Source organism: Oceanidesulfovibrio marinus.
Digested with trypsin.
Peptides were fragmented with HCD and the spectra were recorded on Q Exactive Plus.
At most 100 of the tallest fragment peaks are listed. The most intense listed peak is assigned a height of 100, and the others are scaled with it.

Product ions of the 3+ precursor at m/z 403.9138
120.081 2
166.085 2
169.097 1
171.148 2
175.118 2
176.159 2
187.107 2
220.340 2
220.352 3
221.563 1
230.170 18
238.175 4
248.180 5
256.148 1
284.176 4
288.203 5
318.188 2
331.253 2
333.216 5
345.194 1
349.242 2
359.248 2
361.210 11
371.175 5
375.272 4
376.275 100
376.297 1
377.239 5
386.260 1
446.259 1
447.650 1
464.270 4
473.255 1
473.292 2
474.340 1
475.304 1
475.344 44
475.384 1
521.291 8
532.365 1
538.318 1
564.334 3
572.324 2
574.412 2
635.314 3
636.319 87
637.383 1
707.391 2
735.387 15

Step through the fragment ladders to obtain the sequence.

Precursor at m/z 403.9138 and 3+, hence neutral mass 1208.720 Da.

Beginning at water plus a proton (19.018), read the y ions from the C-terminus:
y1 376.275: +357.257 = K(+229.16)
y2 475.344: +99.069 = V
y3 574.412: +99.068 = V
From the last y ion to the intact peptide (MH+): 635.31 = an unread stretch

Take a proton (1.007) as the start and read the b series from the N-terminus:
b1 377.239: +376.232 = F with the terminal +229.16
b2 464.270: +87.031 = S
b3 521.291: +57.021 = G
b4 636.319: +115.028 = D
b5 735.387: +99.068 = V
From the final b ion to the whole peptide (MH+ minus water): 456.33 = a gap that could be K(+229.16) + V

The peptide assignment is (+229.16)-FSGDVVK(+229.16), for which the calculated mass is 1208.717 Da.

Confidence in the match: secure
Interpreted peaks:
imm. F	120.081
intact tag	230.170
y2++	238.175
a1	349.242
y1-NH3	359.248
y1	376.275
b1	377.239
b2-H2O	446.259
b2	464.270
y2	475.344
b3	521.291
y3	574.412
b4	636.319
a5	707.391
b5	735.387